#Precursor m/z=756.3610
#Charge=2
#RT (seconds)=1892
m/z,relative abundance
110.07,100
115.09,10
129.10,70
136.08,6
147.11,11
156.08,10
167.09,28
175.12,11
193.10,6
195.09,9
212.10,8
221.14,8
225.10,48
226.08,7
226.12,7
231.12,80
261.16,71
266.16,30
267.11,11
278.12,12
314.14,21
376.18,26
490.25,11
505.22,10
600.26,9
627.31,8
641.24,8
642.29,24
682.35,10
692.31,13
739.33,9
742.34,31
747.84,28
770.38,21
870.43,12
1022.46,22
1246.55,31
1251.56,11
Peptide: KHSHHDKHEDNK
Confidence in the match: 0.99
Also possible: none close
Modified residues: none
Molecular formula: C62H94N24O21
Theoretical neutral mass: 1510.7025 Da
Mass error: +3.2 ppm
Explained intensity: 69%
Bonds covered: 10 of 11
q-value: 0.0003
Source protein: Filaggrin (FLG, P20930)
Peak identities:
* 110.07 = imm H
* 261.16 = y2
* 129.10 = y1-18
* 225.10 = internal HS
* 742.34 = b6
* 1246.55 = y10
* 266.16 = b2
* 747.84 = p-17^2+
* 376.18 = y3
* 642.29 = y5
* 1022.46 = y8
* 770.38 = y6
* 692.31 = y11^2+
* 870.43 = b7
* 1251.56 = b10
* 267.11 = internal HE
* 147.11 = y1
* 490.25 = b4
* 505.22 = y4
* 627.31 = b5

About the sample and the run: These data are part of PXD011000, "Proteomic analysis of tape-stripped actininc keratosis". The analysed material came from Homo sapiens. Sample conditions: material: skin stratum corneum (tape strip); clinical group: actinic keratosis lesion. Digestion: trypsin. Tandem mass spectra were obtained on Q Exactive by means of HCD fragmentation.